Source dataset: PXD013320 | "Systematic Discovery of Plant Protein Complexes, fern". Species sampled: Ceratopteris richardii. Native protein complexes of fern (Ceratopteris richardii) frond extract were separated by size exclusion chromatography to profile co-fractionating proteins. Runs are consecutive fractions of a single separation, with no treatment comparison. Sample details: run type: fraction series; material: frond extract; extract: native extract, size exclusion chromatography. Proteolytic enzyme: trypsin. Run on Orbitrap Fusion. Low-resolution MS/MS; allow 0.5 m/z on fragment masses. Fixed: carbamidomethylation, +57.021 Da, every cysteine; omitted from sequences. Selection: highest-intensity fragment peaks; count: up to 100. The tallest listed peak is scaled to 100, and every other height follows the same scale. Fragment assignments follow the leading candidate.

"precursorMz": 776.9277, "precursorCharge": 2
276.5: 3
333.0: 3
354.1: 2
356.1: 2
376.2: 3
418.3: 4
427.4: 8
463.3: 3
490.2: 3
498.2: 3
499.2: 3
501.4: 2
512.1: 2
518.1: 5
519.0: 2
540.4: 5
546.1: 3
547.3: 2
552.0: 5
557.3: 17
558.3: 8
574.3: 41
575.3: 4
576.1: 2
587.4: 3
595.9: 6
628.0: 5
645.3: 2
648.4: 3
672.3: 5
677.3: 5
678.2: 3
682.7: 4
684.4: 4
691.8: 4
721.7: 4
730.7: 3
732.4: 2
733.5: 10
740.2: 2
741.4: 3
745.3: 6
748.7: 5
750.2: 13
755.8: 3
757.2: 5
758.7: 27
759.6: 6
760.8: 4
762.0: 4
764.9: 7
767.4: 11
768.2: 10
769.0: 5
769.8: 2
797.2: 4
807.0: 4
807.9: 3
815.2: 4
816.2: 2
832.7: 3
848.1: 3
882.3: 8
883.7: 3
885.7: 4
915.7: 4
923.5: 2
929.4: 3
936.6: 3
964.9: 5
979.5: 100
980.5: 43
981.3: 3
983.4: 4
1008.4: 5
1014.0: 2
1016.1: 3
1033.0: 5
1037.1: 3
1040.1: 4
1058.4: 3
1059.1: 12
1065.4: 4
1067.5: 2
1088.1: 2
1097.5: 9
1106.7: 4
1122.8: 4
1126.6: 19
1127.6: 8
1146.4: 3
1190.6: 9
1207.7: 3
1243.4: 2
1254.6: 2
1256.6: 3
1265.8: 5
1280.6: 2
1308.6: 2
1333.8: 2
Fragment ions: y10 979.5, y11 1126.6, y12 1254.6, b5 574.3, y8-H2O 767.4, b5-NH3 557.3, b7-H2O 750.2, b5-NH3 isotope 558.3, b5 isotope 575.3, y10 isotope 980.5, y11 isotope 1127.6
Sequence: ANIQFPPPAVVQGSK, probability 0.99
Mods: none
Elemental formula: C71H113N19O20
Matched intensity: 41%
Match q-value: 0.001
Protein's organism: Ceratopteris richardii
Order not shown by the fragments: A1-I3, P6-K15